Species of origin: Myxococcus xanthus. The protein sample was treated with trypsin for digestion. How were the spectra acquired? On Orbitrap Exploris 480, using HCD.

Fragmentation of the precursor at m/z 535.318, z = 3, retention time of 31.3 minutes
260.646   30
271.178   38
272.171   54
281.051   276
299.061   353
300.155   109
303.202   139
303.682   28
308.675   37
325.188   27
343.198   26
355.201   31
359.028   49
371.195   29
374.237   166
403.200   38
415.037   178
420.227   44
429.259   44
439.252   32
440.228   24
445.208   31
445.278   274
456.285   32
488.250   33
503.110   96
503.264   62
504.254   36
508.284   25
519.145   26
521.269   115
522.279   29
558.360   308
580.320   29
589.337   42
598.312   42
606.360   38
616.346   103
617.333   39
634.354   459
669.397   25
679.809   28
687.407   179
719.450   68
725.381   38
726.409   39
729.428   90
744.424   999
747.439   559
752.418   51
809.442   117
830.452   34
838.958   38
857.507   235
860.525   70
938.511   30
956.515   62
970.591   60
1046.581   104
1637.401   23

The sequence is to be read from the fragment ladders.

The neutral mass calculated from the precursor m/z 535.318 and charge 3+ is 1602.932 Da.

y-ion ladder, read starting at the C-terminus, from H2O plus a proton (19.018):
y(n) 303.202: +284.184 = possibly K + R
y(n) 374.237: +71.035 = A
y(n) 445.278: +71.041 = A
y(n) 558.360: +113.082 = L/I
y(n) 687.407: +129.047 = E
y(n) 744.424: +57.017 = G
y(n) 857.507: +113.083 = L/I
y(n) 970.591: +113.084 = L/I
Whole peptide (MH+) minus the last y ion: 633.35 = a stretch that the mass alone does not identify

b series, N-terminal end first, starting from the mass of a proton (1.007):
b(n) 420.227: +419.220 = a stretch that the mass alone does not identify
b(n) 521.269: +101.042 = T
b(n) 634.354: +113.085 = L/I
b(n) 747.439: +113.085 = L/I
b(n) 860.525: +113.086 = L/I
b(n) 1046.581: +186.056 = possibly A + D, or E + G

Combined: <gap 419.220>TLLLGELAA<gap 284.184>. These steps give only the mass of each gap. I and L are not distinguished.

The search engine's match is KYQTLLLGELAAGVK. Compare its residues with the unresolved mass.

Gap 419.220 -> KYQ (419.217)
Gap 284.184 -> GVK (284.185)
Its calculated mass is 1602.934 Da, and the precursor gives 1602.932.

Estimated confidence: firm
Labelled peaks: y(3) = 303.202, y(4) = 374.237, y(5) = 445.278, y(6) = 558.360, y(7) = 687.407, y(8) = 744.424, y(9) = 857.507, y(9)^2 = 429.259, y(10) = 970.591, b(3) = 420.227, b(4) = 521.269, b(5) = 634.354, b(6) = 747.439, b(7) = 860.525, b(9) = 1046.581, b(14)^2 = 729.428, y(7)-H2O = 669.397, y(8)-H2O = 726.409, b(3)-NH3 = 403.200, b(4)-H2O = 503.264, b(5)-H2O = 616.346, b(5)-NH3 = 617.333, b(5)-H2O^2 = 308.675, a(5) = 606.360, int. LGE = 300.155, int. QTL-H2O = 325.188, int. QTL = 343.198, int. GELA = 371.195, int. QTLL = 456.285